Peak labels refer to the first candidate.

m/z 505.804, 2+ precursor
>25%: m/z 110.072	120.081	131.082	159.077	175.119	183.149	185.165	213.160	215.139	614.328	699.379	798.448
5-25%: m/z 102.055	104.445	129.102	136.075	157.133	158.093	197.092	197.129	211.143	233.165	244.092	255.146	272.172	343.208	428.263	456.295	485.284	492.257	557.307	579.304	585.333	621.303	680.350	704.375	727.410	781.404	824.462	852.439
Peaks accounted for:
175.12  y1
272.17  y2
343.21  y3
456.30  y4
585.33  y5
699.38  y6
798.45  y7
213.16  b2
158.09  y1-NH3
255.15  y2-NH3
185.17  a2
102.06  immonium E
Proposed sequence: LVVNEIAPR
P(correct): 0.99
Mods: none; Intensity explained: 40%; Bonds covered: 7 of 8; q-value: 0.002; Species: Bordetella bronchiseptica; Observed mass: 1009.593 Da; Residues the ladder does not order: L1-V2

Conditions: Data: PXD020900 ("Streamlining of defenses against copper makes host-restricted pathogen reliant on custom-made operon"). The specimen is from Bordetella bronchiseptica. Recorded for this sample: material: cells; medium: Stainer-Scholte medium. Digestion: trypsin. MS/MS acquired on Q Exactive.